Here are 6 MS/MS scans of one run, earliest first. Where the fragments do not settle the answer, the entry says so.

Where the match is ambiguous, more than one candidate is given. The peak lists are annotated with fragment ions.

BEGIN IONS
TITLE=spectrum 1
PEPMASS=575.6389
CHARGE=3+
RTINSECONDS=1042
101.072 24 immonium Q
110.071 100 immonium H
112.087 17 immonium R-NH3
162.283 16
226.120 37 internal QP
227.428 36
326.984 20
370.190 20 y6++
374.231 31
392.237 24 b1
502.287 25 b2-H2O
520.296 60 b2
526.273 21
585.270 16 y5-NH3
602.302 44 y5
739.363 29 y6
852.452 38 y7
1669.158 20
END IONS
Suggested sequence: [iTRAQ8plex]-SQPQQLHQGQNR 90%
Chemical formula: C64[13C]7H117N26[15N]O23 | Precursor error: -4.2 ppm | Residues the ladder does not order: P3-Q5, Q8-R12

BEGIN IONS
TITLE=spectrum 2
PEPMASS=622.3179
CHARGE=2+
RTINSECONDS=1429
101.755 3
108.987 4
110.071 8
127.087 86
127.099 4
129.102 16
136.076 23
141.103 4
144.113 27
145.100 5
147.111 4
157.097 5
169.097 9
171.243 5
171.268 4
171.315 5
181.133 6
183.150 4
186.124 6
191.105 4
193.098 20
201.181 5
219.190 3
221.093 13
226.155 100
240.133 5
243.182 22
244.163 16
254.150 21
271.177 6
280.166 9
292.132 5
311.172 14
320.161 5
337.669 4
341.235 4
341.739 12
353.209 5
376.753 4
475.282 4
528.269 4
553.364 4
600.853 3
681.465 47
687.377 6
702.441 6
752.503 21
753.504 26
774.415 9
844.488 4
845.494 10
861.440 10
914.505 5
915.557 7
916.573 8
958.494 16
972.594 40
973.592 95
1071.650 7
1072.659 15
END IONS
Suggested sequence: no confident match

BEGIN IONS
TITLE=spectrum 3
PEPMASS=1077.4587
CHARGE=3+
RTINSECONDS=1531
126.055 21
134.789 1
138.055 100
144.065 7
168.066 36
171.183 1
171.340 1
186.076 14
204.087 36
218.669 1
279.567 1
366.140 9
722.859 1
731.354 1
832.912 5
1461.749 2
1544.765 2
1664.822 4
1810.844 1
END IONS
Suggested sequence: unidentified

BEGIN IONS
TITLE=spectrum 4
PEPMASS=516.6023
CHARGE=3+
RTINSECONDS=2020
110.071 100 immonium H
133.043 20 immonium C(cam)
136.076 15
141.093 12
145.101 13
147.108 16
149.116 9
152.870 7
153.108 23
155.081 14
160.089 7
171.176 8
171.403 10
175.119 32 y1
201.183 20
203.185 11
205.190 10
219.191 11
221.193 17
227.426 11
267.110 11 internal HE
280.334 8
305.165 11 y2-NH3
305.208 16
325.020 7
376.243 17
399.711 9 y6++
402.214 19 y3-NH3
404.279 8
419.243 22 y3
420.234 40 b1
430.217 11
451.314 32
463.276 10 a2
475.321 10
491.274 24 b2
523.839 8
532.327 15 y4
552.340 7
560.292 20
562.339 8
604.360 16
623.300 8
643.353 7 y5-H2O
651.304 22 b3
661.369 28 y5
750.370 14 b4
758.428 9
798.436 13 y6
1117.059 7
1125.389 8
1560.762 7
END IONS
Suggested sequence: [iTRAQ8plex]-DAC[Carbamidomethyl]VHEIPFR 99%
Chemical formula: C61[13C]7H106N19[15N]O19S | Precursor error: -1.2 ppm | Residues the ladder does not order: P8-F9

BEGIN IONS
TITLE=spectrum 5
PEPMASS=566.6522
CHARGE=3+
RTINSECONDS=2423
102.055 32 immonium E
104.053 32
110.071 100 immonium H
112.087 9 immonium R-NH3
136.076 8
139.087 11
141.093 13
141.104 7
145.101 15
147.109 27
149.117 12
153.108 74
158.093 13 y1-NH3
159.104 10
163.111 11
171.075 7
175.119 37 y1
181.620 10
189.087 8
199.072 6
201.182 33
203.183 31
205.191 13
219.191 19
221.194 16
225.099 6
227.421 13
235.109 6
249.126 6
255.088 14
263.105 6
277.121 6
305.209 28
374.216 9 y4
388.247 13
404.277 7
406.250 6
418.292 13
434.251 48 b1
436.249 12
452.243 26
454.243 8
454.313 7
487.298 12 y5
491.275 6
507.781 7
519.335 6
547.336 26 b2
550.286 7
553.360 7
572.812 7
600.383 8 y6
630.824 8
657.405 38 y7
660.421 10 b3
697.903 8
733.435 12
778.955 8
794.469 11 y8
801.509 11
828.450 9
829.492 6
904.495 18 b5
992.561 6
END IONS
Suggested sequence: [iTRAQ8plex]-ELLEDHGLLAGAR 99%
Chemical formula: C67[13C]7H124N21[15N]O23 | Precursor error: -4.0 ppm | Residues the ladder does not order: E4-D5, A10-A12

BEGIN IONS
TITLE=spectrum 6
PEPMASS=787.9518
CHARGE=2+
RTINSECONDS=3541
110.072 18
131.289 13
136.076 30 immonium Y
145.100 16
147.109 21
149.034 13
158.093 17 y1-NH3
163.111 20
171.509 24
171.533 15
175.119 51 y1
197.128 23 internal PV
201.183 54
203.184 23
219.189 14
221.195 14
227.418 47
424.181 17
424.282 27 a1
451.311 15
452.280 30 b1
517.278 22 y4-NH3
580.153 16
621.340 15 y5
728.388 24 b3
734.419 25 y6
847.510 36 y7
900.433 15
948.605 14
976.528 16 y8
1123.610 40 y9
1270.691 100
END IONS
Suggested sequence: [iTRAQ8plex]-FFEILSPVYR 80%

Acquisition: Sample species: Capra hircus. Recorded for this sample: strain: Anhui white goat; material: ovary; itraq mix: prepubertal and pubertal ovaries. Cleaved with trypsin. The data come from Q Exactive HF.